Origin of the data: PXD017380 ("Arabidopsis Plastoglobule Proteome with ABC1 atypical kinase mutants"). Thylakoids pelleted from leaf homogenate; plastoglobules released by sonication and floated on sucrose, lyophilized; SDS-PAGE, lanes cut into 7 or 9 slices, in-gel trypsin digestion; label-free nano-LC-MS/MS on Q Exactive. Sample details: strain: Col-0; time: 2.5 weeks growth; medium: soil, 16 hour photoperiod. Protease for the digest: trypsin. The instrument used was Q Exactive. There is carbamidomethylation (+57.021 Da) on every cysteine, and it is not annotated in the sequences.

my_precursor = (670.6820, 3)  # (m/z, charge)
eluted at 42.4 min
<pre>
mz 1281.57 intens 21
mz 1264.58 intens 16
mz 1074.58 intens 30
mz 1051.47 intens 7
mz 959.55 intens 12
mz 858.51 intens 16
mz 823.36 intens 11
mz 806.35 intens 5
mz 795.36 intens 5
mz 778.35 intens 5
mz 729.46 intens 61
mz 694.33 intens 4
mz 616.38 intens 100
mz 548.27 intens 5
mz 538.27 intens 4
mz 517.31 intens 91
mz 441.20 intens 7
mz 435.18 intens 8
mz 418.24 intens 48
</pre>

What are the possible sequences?
MFSSIQELDTEIVVATAR
Confidence: confident, 99%

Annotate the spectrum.
418.24 -> y(4); 517.31 -> y(5); 616.38 -> y(6); 694.33 -> b(6); 729.46 -> y(7); 823.36 -> b(7); 858.51 -> y(8); 959.55 -> y(9); 1051.47 -> b(9); 1074.58 -> y(10); 1281.57 -> b(11)